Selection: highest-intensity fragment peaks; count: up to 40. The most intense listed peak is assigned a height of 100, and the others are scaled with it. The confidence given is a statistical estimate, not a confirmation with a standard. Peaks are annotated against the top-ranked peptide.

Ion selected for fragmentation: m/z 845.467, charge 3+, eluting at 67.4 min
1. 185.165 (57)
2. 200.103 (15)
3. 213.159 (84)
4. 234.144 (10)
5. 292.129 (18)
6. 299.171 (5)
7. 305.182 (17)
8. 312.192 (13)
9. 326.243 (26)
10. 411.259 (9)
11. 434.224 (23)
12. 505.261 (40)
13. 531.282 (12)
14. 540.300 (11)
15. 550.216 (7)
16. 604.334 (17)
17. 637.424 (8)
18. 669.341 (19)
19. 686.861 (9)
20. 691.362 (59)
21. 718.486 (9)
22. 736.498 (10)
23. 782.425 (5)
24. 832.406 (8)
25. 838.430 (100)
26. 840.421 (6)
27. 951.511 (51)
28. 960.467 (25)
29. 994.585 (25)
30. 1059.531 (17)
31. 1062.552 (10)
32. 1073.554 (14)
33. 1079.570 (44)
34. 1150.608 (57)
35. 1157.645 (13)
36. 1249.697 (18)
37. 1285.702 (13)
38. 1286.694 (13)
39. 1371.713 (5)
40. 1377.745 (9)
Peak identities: 234.144 -> y2 +SK | 305.182 -> y3 +A | 434.224 -> y4 +E | 505.261 -> y5 +A | 604.334 -> y6 +V | 691.362 -> y7 +S | 838.430 -> y8 +F | 951.511 -> y9 +L | 1079.570 -> y10 +Q | 1150.608 -> y11 +A | 1377.745 -> y13 +QV | 213.159 -> b2 +VI | 326.243 -> b3 +L | 637.424 -> b6 +PLT | 736.498 -> b7 +V | 994.585 -> b9 +EE | 1157.645 -> b10 +Y | 1285.702 -> b11 +Q | 1062.552 -> y10-NH3 | 531.282 -> y10-H2O++ | 718.486 -> b7-H2O | 185.165 -> a2 | 200.103 -> internal-AQ | 292.129 -> internal-YQ | 299.171 -> internal-QVA | 312.192 -> internal-PLT | 411.259 -> internal-PLTV | 540.300 -> internal-PLTVE | 550.216 -> internal-EEYQ | 669.341 -> internal-PLTVEE | 1286.694 -> b11 M+1
Possible sequences: {"VILPLTVEEYQVAQLFSVAEASK": "99%"}
Mods: none
Chemical formula: C117H188N26O36
Monoisotopic mass: 2533.3680 Da
Intensity explained: 88%
Bond coverage: 17 of 22
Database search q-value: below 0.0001
From protein: Phosphatidylinositol transfer protein N-terminal domain-containing protein (NEZAVI_LOCUS28, A0A9P0DYD7)
Residues: 40-62
Observed mass: 2533.379 Da

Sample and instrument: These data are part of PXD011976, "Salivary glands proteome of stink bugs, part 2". Origin (species): Nezara viridula. Experimental condition: material: salivary glands; sex and stage: mature female; extract: soluble protein extract, trypsin digest. Digested with trypsin. The mass spectrometer used for acquisition was Q Exactive Plus.